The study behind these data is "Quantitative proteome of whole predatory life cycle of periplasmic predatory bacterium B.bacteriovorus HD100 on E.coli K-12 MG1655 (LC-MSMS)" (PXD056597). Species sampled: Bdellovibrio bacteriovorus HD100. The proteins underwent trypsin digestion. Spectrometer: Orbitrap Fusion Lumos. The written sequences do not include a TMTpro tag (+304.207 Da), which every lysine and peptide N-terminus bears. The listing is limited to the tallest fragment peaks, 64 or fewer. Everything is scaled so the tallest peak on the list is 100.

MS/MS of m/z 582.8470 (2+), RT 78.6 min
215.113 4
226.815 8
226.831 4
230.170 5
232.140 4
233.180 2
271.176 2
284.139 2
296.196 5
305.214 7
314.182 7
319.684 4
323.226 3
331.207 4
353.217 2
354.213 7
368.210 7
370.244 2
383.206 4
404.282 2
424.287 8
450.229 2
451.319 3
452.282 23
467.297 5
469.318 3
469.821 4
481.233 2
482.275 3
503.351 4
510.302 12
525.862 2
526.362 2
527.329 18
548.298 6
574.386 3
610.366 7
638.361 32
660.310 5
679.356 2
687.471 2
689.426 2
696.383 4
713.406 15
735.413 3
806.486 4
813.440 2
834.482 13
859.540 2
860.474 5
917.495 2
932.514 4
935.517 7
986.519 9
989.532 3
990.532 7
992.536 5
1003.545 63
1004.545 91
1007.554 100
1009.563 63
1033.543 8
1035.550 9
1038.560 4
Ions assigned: 215.113 (y2-NH3) | 232.140 (y2) | 296.196 (internal PVV) | 305.214 (whole tag) | 314.182 (y3-NH3) | 331.207 (y3) | 353.217 (internal PVVG) | 383.206 (internal WPV) | 424.287 (a1) | 452.282 (b1) | 482.275 (internal WPVV) | 510.302 (y5-NH3) | 527.329 (y5) | 610.366 (a2) | 638.361 (b2) | 696.383 (y6-NH3) | 713.406 (y6) | 735.413 (b3) | 806.486 (a4) | 834.482 (b4)
First choice: FWPVVGR
How sure: 98%
PTMs: only the fixed ones
Matched intensity: 27%
Protein match: Glycine dehydrogenase (decarboxylating) (gcvP, Q6MPZ6)
Species: Bdellovibrio bacteriovorus
Precursor neutral mass: 1163.679 Da
Order taken from the database: G6-R7